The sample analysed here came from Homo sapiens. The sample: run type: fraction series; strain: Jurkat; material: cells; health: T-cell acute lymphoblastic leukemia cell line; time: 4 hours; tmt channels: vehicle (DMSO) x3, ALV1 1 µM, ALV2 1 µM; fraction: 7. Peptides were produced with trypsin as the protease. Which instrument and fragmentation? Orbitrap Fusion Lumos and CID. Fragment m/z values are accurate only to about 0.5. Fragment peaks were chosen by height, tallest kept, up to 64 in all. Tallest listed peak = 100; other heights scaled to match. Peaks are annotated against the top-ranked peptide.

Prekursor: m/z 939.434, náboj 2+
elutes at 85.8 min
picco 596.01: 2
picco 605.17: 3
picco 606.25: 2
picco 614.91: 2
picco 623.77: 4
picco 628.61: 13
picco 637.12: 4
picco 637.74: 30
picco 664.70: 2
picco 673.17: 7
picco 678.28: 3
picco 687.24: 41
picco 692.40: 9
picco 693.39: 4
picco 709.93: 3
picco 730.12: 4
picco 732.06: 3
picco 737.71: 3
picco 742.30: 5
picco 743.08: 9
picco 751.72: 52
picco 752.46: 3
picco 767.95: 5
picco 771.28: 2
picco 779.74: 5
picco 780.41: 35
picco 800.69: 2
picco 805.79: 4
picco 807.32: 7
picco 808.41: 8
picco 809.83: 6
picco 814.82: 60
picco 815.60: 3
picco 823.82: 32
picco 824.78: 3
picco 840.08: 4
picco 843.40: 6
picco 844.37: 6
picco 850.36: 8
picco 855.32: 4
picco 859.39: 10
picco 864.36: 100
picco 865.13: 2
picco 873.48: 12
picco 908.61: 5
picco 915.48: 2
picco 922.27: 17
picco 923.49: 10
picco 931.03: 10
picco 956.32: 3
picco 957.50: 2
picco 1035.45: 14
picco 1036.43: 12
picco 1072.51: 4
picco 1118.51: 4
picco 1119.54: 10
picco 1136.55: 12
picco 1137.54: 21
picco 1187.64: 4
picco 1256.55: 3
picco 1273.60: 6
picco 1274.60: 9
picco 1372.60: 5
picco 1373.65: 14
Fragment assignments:
605.17 y6+
687.24 b10++
692.40 b4+
693.39 b4+ 13C
742.30 y7+
751.72 b11++
807.32 b5+
823.82 b13++
843.40 y8+
922.27 b6+
956.32 y9+
1035.45 b7+
1118.51 b8-H2O+
1136.55 b8+
1273.60 b9+
1372.60 b10+
Potential peptides:
#1 (tmt)-AFEDDDITHVEGSVD, confident, 99%
Chemical formula: C77[13C]4H121N18[15N]O32
Explained intensity: 31%
Bonds covered: 9 of 14
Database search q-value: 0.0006
Taxon: Homo sapiens
Termini: one end was not made by the enzyme
Stretches of unproven order: A1-D4, G12-S13, V14-D15